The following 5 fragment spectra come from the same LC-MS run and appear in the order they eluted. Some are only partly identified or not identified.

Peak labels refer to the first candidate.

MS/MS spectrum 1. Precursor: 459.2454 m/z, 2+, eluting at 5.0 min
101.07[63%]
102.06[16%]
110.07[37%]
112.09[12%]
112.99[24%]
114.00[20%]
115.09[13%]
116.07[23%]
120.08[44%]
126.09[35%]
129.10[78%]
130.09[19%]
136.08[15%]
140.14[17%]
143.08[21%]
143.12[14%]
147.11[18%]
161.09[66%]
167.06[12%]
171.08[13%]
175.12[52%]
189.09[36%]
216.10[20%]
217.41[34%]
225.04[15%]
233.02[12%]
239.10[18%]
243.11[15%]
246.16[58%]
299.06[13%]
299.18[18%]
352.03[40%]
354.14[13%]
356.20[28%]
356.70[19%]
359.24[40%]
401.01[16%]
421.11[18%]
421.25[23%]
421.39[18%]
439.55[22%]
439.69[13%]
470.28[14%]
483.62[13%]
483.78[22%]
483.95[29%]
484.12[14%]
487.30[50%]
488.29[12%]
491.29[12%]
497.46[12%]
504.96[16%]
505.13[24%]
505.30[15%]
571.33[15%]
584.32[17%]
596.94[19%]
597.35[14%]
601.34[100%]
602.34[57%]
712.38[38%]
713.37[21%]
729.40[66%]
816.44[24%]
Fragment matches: 101.07 = immonium Q, 112.09 = immonium R-NH3, 161.09 = a2, 171.08 = b2-H2O, 175.12 = y1, 189.09 = b2, 246.16 = y2, 356.20 = internal NQL, 356.70 = y6-NH3++, 359.24 = y3, 470.28 = y4-NH3, 487.30 = y4, 584.32 = y5-NH3, 601.34 = y5, 712.38 = y6-NH3, 729.40 = y6, 816.44 = y7
Peptide: TSQNQLAR
P(correct): 0.98
Next best: none close
PTMs: none
Formula: C36H64N14O14
Backbone bonds with an ion: 7 of 7
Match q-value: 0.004

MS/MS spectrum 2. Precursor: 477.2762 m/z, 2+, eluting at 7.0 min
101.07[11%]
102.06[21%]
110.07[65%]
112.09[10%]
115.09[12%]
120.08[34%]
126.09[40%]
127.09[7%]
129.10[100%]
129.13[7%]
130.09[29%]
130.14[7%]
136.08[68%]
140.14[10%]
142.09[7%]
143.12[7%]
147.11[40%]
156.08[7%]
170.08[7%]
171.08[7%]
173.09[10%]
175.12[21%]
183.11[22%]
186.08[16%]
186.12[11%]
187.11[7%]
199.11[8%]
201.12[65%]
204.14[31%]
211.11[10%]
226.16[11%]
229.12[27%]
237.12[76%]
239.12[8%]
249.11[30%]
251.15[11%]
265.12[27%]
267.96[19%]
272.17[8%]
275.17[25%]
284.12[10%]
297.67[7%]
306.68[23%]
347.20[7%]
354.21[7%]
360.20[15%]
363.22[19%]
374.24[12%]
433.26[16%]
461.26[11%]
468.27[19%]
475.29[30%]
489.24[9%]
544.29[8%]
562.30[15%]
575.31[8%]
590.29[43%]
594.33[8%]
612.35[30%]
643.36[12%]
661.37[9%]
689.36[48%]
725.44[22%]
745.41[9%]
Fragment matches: 102.06 = a1, 110.07 = immonium H, 129.10 = y1-H2O, 130.09 = y1-NH3, 147.11 = y1, 186.12 = y2-H2O, 187.11 = y2-NH3, 201.12 = a2, 204.14 = y2, 211.11 = b2-H2O, 229.12 = b2, 275.17 = y3, 297.67 = y6-H2O++, 306.68 = y6++, 354.21 = y7-H2O++, 363.22 = y7++, 374.24 = y4, 461.26 = b4-H2O, 468.27 = parent-H2O++, 475.29 = y5, 562.30 = b5-H2O, 594.33 = y6-H2O, 612.35 = y6, 661.37 = b6-H2O, 725.44 = y7
Peptide: EVLHTVAGK
P(correct): 0.99
Next best: none close
PTMs: none
Formula: C42H72N12O13
Backbone bonds with an ion: 7 of 8
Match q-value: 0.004

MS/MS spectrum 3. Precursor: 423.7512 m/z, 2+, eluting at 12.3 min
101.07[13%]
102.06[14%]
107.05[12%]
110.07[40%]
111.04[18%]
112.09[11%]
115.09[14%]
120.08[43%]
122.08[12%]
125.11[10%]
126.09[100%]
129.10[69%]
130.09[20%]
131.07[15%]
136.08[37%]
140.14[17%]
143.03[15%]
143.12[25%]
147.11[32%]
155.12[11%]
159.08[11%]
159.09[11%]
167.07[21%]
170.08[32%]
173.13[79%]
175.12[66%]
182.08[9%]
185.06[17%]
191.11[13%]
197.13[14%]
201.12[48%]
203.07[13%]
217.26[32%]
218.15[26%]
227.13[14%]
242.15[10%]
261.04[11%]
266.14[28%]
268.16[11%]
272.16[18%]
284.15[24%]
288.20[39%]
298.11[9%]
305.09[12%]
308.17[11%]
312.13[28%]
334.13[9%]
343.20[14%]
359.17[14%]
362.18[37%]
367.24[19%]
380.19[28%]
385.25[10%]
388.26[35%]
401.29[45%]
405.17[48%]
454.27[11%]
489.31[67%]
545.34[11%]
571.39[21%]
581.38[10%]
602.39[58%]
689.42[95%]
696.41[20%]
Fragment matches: none
Peptide: not identified

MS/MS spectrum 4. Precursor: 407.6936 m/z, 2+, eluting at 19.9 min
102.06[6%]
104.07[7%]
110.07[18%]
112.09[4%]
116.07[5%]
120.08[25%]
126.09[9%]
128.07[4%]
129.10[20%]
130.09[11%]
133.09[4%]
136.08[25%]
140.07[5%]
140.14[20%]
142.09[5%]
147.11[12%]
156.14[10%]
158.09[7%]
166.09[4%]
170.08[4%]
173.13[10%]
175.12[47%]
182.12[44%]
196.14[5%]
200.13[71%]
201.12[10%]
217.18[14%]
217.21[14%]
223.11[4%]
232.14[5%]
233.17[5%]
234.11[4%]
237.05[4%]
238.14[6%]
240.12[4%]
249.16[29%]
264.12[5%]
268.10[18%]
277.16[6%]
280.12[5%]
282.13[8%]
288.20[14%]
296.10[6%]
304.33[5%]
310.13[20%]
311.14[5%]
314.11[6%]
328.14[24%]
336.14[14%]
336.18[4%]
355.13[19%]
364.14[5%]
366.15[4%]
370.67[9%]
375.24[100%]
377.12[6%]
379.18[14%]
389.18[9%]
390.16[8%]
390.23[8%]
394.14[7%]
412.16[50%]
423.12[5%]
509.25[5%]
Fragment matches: none
Peptide: unidentified

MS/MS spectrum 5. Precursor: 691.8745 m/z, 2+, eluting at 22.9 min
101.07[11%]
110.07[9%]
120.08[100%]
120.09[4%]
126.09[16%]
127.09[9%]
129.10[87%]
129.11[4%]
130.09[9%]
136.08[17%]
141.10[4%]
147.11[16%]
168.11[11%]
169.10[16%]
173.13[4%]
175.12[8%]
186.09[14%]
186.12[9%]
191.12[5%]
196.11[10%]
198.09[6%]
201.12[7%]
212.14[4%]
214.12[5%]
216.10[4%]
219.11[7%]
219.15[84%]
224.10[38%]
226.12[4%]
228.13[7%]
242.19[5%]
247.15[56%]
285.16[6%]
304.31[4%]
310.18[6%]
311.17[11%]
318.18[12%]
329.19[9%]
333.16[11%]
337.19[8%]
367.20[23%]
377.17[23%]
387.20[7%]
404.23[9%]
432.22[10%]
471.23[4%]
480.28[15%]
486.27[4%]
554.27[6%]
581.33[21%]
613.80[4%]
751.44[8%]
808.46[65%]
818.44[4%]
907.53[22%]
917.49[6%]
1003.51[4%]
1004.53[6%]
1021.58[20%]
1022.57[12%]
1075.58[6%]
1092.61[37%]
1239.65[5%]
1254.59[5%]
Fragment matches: 120.08 = immonium F, 129.10 = y1-H2O, 130.09 = y1-NH3, 136.08 = immonium Y, 147.11 = y1, 219.15 = a2, 247.15 = b2, 285.16 = internal ANV, 310.18 = y2, 318.18 = b3, 333.16 = internal FAN, 367.20 = y3, 404.23 = a4, 432.22 = b4, 480.28 = y4, 581.33 = y5
Peptide: VFANVGK[+86.0004]TIGYK
P(correct): 0.95
Next best: none close
PTMs: malonylation on K7
Formula: C64H99N15O19
Backbone bonds with an ion: 8 of 11
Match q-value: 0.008

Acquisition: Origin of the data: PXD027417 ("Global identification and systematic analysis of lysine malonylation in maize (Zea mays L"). Taxon: Zea mays. Conditions of this sample: strain: Qingnong-11; material: young leaves; time: four-leaf stage; setting: greenhouse, 25 °C; extract: anti-malonyllysine antibody enrichment of tryptic peptides. Proteins were cut into peptides with trypsin. For these measurements the instrument was Q Exactive Plus and fragmentation was done by HCD.